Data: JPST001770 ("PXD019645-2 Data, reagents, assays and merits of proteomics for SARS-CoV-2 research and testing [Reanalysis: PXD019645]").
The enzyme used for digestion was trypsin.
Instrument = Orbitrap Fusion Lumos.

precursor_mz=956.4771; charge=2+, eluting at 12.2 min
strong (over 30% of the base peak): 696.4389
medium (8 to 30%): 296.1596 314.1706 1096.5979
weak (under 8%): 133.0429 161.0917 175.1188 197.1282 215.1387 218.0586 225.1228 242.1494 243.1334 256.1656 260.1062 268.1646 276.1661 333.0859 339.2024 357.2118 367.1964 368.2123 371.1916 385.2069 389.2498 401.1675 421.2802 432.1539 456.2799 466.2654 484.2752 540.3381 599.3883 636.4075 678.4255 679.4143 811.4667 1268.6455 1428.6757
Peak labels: 175.1188: y1 | 276.1661: y2 | 389.2498: y3 | 599.3883: y5 | 696.4389: y6 | 811.4667: y7 | 1096.5979: y10 | 1268.6455: y12 | 1428.6757: y13 | 243.1334: b2 | 314.1706: b3 | 385.2069: b4 | 484.2752: b5 | 678.4255: y6-18 | 679.4143: y6-17 | 225.1228: b2-18 | 296.1596: b3-18 | 367.1964: b4-18 | 466.2654: b5-18 | 215.1387: a2 | 357.2118: a4 | 456.2799: a5 | 218.0586: internal-C[Carbamidomethyl]G | 242.1494: internal-AAV | 256.1656: internal-LAA | 260.1062: internal-VC[Carbamidomethyl] | 333.0859: internal-C[Carbamidomethyl]GD | 401.1675: internal-DPST | 421.2802: internal-PPLL | 432.1539: internal-VC[Carbamidomethyl]GD | 133.0429: immonium C(cam)
Peptide: ELAAVC[Carbamidomethyl]GDPSTDPPLLTR - 99%
Mods: carbamidomethylation on C6
Elemental formula: C81H134N22O29S
Intensity explained: 94%
Bond coverage: 12 of 17
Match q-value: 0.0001